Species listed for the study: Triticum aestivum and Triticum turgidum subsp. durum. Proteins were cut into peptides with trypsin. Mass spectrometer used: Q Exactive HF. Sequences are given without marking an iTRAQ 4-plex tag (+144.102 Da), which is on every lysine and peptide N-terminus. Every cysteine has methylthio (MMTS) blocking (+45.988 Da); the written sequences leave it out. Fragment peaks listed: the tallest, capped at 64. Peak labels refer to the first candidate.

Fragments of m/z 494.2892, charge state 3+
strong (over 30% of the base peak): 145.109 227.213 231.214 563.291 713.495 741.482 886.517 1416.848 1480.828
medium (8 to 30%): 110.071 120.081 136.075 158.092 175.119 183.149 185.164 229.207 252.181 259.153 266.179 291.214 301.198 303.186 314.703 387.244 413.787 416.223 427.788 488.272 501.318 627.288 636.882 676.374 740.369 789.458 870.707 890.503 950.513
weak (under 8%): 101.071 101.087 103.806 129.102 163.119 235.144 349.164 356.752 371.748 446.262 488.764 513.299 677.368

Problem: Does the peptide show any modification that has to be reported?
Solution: Yes, list oxidation on M8.

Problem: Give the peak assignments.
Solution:
175.119  y(1) +R
627.288  y(5)
740.369  y(6) +I
950.513  y(8) +PI
259.153  b(1) +N
266.179  b(2)++ +K
314.703  b(3)++ +P
741.482  b(4) +I
427.788  b(5)++ +I
501.318  b(6)++ +F
158.092  y(1)-NH3
416.223  y(4)-CH4SO
563.291  y(5)-CH4SO
676.374  y(6)-CH4SO
789.458  y(7)-CH4SO
886.517  y(8)-CH4SO
120.081  imm F
145.109  whole tag

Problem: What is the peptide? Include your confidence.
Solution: NKPIIFSM[Oxidation]AR, near certain, 99%

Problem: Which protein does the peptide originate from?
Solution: Sucrose synthase (TRITD_7Av1G278380, A0A9R0ZQA4, Triticum turgidum), residues 574 to 583; it is shared, with other genes numbering 15.

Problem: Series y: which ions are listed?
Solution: y1, y5, y6 and y8.

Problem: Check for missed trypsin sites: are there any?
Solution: Missed cleavages: none.

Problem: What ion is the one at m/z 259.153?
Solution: You are looking at b(1) at m/z 259.153, which corresponds to the first residue (N), charge 1+.